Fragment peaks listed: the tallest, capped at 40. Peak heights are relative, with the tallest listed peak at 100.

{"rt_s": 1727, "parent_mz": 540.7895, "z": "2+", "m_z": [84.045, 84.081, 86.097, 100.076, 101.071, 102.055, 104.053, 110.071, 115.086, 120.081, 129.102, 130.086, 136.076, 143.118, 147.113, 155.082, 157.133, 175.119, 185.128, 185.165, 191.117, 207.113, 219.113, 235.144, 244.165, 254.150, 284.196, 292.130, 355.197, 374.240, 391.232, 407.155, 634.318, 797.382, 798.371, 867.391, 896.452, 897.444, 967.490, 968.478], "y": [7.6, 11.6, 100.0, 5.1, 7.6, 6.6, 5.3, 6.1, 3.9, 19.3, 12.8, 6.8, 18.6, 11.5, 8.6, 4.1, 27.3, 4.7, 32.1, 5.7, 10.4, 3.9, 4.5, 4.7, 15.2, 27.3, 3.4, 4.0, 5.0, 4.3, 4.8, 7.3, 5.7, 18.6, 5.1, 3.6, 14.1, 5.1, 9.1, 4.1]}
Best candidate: IAVYQDFPK - confident
Mods: none
Theoretical neutral mass: 1079.5651 Da
Precursor mass error: -0.6 ppm
Protein: Adenine phosphoribosyltransferase (apt, E6MEH9)
Neutral mass: 1079.564 Da
Labelled peaks:
ion	m/z
y1	147.113
y2	244.165
y3	391.232
y5	634.318
y6	797.382
y7	896.452
y8	967.490
b2	185.128
b3	284.196
y1-H2O	129.102
y1-NH3	130.086
a2	157.133
internal YQ	292.130
internal YQD	407.155
immonium Q-NH3	84.045
immonium K-NH3	84.081
immonium L/I	86.097
immonium Q	101.071
immonium F	120.081
immonium Y	136.076

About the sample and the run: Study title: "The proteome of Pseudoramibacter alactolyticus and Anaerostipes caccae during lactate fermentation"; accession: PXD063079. Organisms in this study: Anaerostipes caccae and Pseudoramibacter alactolyticus. Recorded for this sample: material: cells; time: mid-exponential phase. The proteins had been digested by trypsin. Note that the data were acquired on Q Exactive with HCD fragmentation.